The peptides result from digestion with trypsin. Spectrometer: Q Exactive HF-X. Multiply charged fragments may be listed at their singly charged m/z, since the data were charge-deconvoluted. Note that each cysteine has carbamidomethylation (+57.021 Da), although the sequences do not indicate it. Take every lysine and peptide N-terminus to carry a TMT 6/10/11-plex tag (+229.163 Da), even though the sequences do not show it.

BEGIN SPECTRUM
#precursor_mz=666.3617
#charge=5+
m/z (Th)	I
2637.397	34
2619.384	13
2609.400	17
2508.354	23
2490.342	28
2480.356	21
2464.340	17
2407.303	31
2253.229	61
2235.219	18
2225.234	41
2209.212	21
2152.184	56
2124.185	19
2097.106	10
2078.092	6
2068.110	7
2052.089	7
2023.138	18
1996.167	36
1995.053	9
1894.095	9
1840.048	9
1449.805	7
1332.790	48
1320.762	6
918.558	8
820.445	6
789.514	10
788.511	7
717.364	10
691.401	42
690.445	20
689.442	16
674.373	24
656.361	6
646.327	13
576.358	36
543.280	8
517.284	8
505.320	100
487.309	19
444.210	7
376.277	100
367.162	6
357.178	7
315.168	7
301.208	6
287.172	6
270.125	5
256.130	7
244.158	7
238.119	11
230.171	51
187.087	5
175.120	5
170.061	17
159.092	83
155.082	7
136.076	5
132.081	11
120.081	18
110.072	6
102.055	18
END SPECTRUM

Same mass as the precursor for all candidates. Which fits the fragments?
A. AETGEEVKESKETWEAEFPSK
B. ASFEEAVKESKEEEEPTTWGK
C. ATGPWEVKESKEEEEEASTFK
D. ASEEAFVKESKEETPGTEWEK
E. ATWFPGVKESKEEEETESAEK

Best fit: D
b and y ions matched: 3 for A, 8 for B, 2 for C, 17 for D and 4 for E.

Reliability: near certain, 99%
Peak assignments:
immonium E 102.055
immonium F 120.081
internal PG 155.082
immonium W 159.092
tag ion 230.171
internal TPG-H2O 238.119
y(2)-H2O++ 244.158
internal TPG 256.130
b(1)+ 301.208
internal TPGT 357.178
y(1)+ 376.277
y(2)-H2O+ 487.309
y(2)+ 505.320
b(3)+ 517.284
b(4)+ 646.327
y(3)-NH3+ 674.373
y(3)+ 691.401
b(5)+ 717.364
y(4)+ 820.445
b(8)+ 1320.762
b(9)+ 1449.805
b(11)+ 1894.095
b(12)+ 2023.138
a(13)+ 2124.185
b(13)+ 2152.184
a(14)+ 2225.234
b(14)-H2O+ 2235.219
b(14)+ 2253.229
b(16)+ 2407.303
a(17)+ 2480.356
b(17)-H2O+ 2490.342
b(17)+ 2508.354
a(18)+ 2609.400
b(18)-H2O+ 2619.384
b(18)+ 2637.397